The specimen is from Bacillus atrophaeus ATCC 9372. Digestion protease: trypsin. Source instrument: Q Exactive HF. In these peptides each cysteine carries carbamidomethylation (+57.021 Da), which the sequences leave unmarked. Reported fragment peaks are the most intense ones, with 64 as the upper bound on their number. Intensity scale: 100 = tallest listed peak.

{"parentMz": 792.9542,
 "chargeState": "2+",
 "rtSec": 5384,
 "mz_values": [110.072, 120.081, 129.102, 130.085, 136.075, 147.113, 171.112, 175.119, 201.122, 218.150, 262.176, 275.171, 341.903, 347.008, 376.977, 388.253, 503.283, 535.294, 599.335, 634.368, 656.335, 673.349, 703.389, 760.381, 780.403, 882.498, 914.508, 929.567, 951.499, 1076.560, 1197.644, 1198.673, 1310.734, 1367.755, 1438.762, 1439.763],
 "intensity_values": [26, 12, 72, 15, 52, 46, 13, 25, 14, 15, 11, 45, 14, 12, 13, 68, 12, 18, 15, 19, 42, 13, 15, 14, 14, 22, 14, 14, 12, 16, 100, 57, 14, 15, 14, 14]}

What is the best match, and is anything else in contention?
VLRDGDIISIDIGAK
P(correct): 0.99

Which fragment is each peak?
129.102 y1-H2O | 130.085 y1-NH3 | 147.113 y1 | 171.112 internal IG | 201.122 y2-NH3 | 218.150 y2 | 275.171 y3 | 388.253 y4 | 503.283 y5 | 599.335 b11^2 | 656.335 b6 | 703.389 y7 | 882.498 b8 | 929.567 y9 | 1197.644 b11 | 1310.734 b12 | 1367.755 b13

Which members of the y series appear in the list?
y1, y2, y3, y4, y5, y7 and y9.

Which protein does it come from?
Methionine aminopeptidase (map, A0ABM5M3L0), residues 84 to 98.

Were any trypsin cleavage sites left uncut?
Cleavage was missed after R3, for a total of 1.

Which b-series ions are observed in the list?
b6, b8, b11, b12 and b13.